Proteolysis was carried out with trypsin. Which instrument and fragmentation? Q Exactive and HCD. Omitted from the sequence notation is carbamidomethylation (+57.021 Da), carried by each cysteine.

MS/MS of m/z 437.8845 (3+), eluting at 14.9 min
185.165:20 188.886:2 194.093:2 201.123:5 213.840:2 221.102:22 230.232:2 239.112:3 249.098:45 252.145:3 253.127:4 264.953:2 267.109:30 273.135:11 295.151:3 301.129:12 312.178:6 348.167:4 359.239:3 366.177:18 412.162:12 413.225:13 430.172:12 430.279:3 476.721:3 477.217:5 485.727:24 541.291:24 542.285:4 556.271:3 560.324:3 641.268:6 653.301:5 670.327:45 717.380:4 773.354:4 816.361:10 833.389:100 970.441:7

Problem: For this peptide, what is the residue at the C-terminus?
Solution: R, that is, arginine.

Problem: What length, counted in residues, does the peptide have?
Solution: Length: 10 residues.

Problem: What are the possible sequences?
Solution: IVEHYEQTHR
Posterior probability: 99%
Runners-up: none close

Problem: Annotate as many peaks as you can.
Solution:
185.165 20 a2
188.886 2 unassigned
194.093 2 unassigned
201.123 5 unassigned
213.840 2 unassigned
221.102 22 internal TH-H2O
230.232 2 unassigned
239.112 3 internal TH
249.098 45 internal EH-H2O
252.145 3 unassigned
253.127 4 unassigned
264.953 2 unassigned
267.109 30 internal EH
273.135 11 internal HY-CO
295.151 3 y2-NH3
301.129 12 internal HY
312.178 6 y2
348.167 4 internal VEH-H2O
359.239 3 unassigned
366.177 18 internal VEH
412.162 12 internal EHY-H2O
413.225 13 y3
430.172 12 internal EHY
430.279 3 unassigned
476.721 3 y7-H2O 2+
477.217 5 y7-NH3 2+
485.727 24 y7 2+
541.291 24 y4
542.285 4 unassigned
556.271 3 unassigned
560.324 3 unassigned
641.268 6 unassigned
653.301 5 y5-NH3
670.327 45 y5
717.380 4 unassigned
773.354 4 unassigned
816.361 10 y6-NH3
833.389 100 y6
970.441 7 y7

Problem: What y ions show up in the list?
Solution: y2, y3, y4, y5, y6 and y7.